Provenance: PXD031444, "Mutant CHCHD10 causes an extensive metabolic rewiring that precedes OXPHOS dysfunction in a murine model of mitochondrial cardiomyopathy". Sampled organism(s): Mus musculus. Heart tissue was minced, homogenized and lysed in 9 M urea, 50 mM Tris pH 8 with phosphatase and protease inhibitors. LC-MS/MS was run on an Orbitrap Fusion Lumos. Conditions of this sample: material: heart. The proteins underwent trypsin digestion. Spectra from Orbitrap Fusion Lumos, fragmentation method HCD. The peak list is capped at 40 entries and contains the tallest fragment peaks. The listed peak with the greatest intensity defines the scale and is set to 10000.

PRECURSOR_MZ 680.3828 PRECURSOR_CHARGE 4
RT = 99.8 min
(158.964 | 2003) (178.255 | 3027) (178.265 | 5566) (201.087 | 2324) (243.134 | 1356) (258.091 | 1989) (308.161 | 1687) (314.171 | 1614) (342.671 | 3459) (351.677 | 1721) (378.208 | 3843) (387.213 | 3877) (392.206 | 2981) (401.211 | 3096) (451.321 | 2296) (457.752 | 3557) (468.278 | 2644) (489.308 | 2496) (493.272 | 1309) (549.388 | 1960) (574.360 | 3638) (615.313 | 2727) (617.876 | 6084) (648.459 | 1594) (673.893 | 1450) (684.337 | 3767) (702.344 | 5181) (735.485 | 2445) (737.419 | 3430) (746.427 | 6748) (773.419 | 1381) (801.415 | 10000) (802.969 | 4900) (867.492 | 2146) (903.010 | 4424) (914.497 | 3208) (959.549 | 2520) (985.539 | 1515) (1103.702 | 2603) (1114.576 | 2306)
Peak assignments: 201.087 AE internal, 243.134 EL internal, 314.171 IAE internal, 468.278 b1, 489.308 y6²⁺, 574.360 y8²⁺, 615.313 b2, 617.876 y9²⁺, 684.337 b3-H2O, 702.344 b3, 737.419 y11-H2O²⁺, 746.427 y11²⁺, 773.419 a4, 801.415 b4, 802.969 y12²⁺, 867.492 y13²⁺, 903.010 y14²⁺, 914.497 b5, 959.549 y15²⁺, 985.539 b6, 1114.576 b7
Sequence: [+304.2071]-YM[+15.9949]SVIAELEQSGLGAELK[+304.2071]R
Estimated probability: 0.99
Monoisotopic mass: 2717.4919 Da | Precursor error: +3.7 ppm | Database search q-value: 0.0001 | Protein: ATP synthase mitochondrial F1 complex assembly factor 1 (Atpaf1, Q811I0) | Protein positions: 299-317 | Precursor neutral mass: 2717.502 Da | Order not shown by the fragments: E9-Q10, G12-L13, G14-R19